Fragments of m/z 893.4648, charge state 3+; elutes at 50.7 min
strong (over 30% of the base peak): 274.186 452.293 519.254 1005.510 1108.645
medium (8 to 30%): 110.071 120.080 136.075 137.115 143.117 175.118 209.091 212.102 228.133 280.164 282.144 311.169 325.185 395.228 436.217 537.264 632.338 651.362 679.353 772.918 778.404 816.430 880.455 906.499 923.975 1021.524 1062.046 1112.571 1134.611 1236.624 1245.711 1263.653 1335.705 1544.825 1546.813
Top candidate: EPVQTLYSQSPALELDKFLEDVR isolated at M+1 90%
Molecular formula: C120H189N29O40
Monoisotopic mass: 2676.3647 Da
Explained intensity: 58%
Source protein: Nuclear receptor-binding protein (NRBP1, Q9UHY1)
Position in protein: 376-398
Precursor neutral mass: 2677.373 Da (M+1 peak)
Stretches of unproven order: E1-Q4, P11-L13, F18-D21
Fragment assignments:
* 120.08 = imm. F
* 136.08 = imm. Y
* 175.12 = y1+
* 209.09 = b2-H2O+
* 228.13 = VQ internal
* 274.19 = y2+
* 325.19 = PVQ internal
* 436.22 = b4-H2O+
* 537.26 = b5-H2O+
* 772.92 = y13++
* 778.40 = y6+
* 816.43 = y14++
* 880.46 = y15++
* 906.50 = y7+
* 923.98 = y16++
* 1005.51 = y17++
* 1021.52 = y8+
* 1062.05 = y18++
* 1112.57 = y19++
* 1134.61 = y9+
* 1263.65 = y10+
* 1544.83 = y13+

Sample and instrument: This sample is of Homo sapiens origin. Sample details: material: primary proximal tubular epithelial cells; method: SILAC spike-in (heavy reference), Q Exactive. Fragmentation was done with HCD.